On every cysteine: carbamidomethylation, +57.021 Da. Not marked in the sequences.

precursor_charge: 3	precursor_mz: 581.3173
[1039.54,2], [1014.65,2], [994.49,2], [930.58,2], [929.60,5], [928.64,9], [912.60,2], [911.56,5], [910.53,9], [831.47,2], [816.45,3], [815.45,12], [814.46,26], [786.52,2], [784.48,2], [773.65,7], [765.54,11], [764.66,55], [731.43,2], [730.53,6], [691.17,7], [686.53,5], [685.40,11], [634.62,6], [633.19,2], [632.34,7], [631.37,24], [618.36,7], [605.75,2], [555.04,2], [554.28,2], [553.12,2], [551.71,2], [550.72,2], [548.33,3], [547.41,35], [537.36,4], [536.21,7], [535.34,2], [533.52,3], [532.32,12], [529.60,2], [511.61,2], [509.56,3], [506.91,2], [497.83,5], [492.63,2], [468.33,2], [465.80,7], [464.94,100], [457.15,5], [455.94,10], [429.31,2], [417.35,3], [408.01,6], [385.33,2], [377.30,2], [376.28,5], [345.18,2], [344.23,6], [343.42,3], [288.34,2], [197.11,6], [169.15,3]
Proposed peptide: (+26.02)-AVFLDLEPTVVDEIR [0.85]
Precursor mass error: +0.2 ppm
Matched intensity: 74%
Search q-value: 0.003
Residues the ladder does not order: A1-V2, L4-L6
Interpreted peaks: 169.15 -> a2+; 197.11 -> b2+; 288.34 -> y2+; 344.23 -> b3+; 417.35 -> y3+; 455.94 -> y8-H2O++; 464.94 -> y8++; 497.83 -> b9-H2O++; 506.91 -> b9++; 532.32 -> y4+; 547.41 -> b10-H2O++; 631.37 -> y5+; 632.34 -> y5+ M+1; 685.40 -> b6+; 686.53 -> b6+ M+1; 730.53 -> y6+; 731.43 -> y6+ M+1; 764.66 -> y13-H2O++; 773.65 -> y13++; 784.48 -> b14++; 814.46 -> b7+; 815.45 -> b7+ M+1; 831.47 -> y7+; 910.53 -> y8-H2O+; 928.64 -> y8+; 929.60 -> y8+ M+1

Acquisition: The origin of the sample is Trypanosoma cruzi Dm28c. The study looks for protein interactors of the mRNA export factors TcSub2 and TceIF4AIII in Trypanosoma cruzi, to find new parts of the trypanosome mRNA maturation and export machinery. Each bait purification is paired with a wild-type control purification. Experimental condition: strain: Dm28c; genotype: wild type. Enzymatic digestion was performed using trypsin. The measurements were made on LTQ Orbitrap XL ETD. Fragments were measured at unit resolution, so match them within 0.5 m/z.